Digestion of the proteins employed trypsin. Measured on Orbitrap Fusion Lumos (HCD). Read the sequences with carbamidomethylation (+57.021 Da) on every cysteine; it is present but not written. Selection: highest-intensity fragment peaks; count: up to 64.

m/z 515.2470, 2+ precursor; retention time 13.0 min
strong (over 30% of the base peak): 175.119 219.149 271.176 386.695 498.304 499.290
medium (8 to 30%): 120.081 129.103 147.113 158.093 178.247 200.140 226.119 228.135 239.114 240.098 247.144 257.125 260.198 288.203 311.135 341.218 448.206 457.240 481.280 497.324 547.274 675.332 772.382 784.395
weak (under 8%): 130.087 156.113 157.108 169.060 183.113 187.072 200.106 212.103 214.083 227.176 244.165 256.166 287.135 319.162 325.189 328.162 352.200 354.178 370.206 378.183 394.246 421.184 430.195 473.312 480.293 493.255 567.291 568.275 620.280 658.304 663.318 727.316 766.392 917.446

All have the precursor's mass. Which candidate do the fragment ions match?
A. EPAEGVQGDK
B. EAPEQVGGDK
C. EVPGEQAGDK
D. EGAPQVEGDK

D fits best. The number of matched b and y ions is 2 for A, 2 for B, 2 for C and 8 for D.

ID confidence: secure, 99%
Peak annotations: 129.10: y1-H2O, 130.09: y1-NH3, 147.11: y1, 169.06: b2-H2O, 187.07: b2, 240.10: b3-H2O, 319.16: y3, 378.18: y7-NH3^2, 386.70: y7^2, 430.20: y4-H2O, 448.21: y4, 547.27: y5, 658.30: y6-NH3, 675.33: y6, 772.38: y7